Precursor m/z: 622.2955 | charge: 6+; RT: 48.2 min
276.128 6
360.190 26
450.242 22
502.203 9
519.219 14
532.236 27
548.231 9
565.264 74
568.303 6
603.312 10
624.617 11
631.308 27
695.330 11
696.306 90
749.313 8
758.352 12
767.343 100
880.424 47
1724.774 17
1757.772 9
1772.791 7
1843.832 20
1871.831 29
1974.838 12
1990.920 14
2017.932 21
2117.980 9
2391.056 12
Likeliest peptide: IVM(ox)GDVTPASDLHHPFHLHGYDFFVIAMDQFR [90%]
Elemental formula: C172H246N44O46S2
Calculated monoisotopic mass: 3727.7704 Da
Mass error: -11.0 ppm
Matched intensity: 66%
Bond coverage: 8 of 31
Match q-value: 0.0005
Protein: Laccase BP76 (A0A0S3AND7)
Location: 530-561
Measured neutral mass: 3727.729 Da
Residues the ladder does not order: I1-M3, G4-D5, T7-V25, Q30-R32
Fragment assignments: 767.343 = y6 | 696.306 = y5 | 565.264 = y4 | 880.424 = y7 | 532.236 = b5 | 631.308 = b6 | 360.190 = b3 | 450.242 = y3 | 603.312 = a6 | 548.231 = y4-NH3

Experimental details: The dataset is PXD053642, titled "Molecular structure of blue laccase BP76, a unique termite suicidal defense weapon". Source organism: Neocapritermes taracua. The sample: material: purified blue laccase BP76 protein; extract: LysC and trypsin digest. Digestion of the proteins employed trypsin. The experiment used timsTOF SCP as its mass spectrometer.